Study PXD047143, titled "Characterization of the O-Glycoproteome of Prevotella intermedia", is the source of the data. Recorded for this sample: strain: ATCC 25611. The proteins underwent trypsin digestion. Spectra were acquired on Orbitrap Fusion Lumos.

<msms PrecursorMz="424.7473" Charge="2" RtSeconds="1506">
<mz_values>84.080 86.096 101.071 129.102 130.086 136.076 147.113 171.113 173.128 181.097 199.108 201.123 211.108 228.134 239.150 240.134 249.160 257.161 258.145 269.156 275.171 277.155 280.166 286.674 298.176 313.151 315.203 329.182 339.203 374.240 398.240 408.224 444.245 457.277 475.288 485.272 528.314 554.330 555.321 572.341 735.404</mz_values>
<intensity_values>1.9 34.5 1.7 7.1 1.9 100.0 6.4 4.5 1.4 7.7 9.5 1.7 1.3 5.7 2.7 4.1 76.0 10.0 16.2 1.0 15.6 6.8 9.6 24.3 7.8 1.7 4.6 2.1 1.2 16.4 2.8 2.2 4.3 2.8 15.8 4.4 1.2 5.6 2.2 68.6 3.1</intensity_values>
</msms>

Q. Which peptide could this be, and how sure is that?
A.
1. LYPTVQK [99%]

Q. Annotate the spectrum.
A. 136.076 [immonium Y], 249.160 [a2+], 572.341 [y5+], 86.096 [immonium L/I], 286.674 [y5++], 374.240 [y3+], 258.145 [y2-NH3+], 475.288 [y4+], 275.171 [y2+], 257.161 [y2-H2O+], 280.166 [int PTV-H2O], 199.108 [int PT], 298.176 [int PTV], 181.097 [int PT-H2O], 129.102 [y1-H2O+], 277.155 [b2+], 147.113 [y1+], 228.134 [int VQ], 554.330 [y5-H2O+], 171.113 [int PT-CO], 735.404 [y6+], 457.277 [y4-H2O+], 329.182 [int TVQ], 84.080 [immonium K-NH3], 130.086 [y1-NH3+], 101.071 [immonium Q], 201.123 [int TV], 173.128 [int TV-CO]

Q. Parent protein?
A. Small ribosomal subunit protein bS20 (rpsT, A0A0H5AZB0), residues 47 to 53.

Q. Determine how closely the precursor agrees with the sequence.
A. Taking 424.7475 as the calculated m/z, the error equals -0.4 ppm.